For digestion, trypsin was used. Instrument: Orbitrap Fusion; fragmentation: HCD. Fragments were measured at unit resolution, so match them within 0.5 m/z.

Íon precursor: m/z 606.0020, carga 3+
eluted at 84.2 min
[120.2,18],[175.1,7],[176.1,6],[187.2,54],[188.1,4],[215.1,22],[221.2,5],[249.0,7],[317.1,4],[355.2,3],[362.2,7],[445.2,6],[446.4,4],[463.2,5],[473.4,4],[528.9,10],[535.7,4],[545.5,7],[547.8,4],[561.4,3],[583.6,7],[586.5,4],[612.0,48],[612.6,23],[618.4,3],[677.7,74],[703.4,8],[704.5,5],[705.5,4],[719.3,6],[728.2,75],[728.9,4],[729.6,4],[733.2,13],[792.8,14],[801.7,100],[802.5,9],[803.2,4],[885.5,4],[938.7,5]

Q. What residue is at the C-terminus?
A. Arginine (R).

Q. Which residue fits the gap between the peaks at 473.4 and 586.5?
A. Measured gap 113.1 versus residue mass 113.1: a match to leucine or isoleucine (L/I).

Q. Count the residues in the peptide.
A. It contains 17 residues.

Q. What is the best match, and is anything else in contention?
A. DVFTMGARPIAALNALR [near certain, 99%]

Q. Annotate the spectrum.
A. 801.7 -> y15^2 | 728.2 -> y14^2 or y7 | 677.7 -> y13^2 | 187.2 -> a2 | 612.0 -> y12^2 | 215.1 -> b2 | 120.2 -> F immonium | 792.8 -> y15-H2O^2 or y15-NH3^2 | 528.9 -> y15-H2O^3 | 362.2 -> b3 | 175.1 -> y1 | 583.6 -> y11^2 | 445.2 -> b4-H2O | 938.7 -> y9 | 463.2 -> b4 | 473.4 -> y4 | 547.8 -> y10^2 | 729.6 -> b14^2 | 586.5 -> y5

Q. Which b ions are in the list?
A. b2, b3, b4 and b14.

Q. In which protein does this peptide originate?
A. Phosphoribosylformylglycinamidine synthase subunit PurL (purL, A0AAX3WEU2), residues 117 to 133.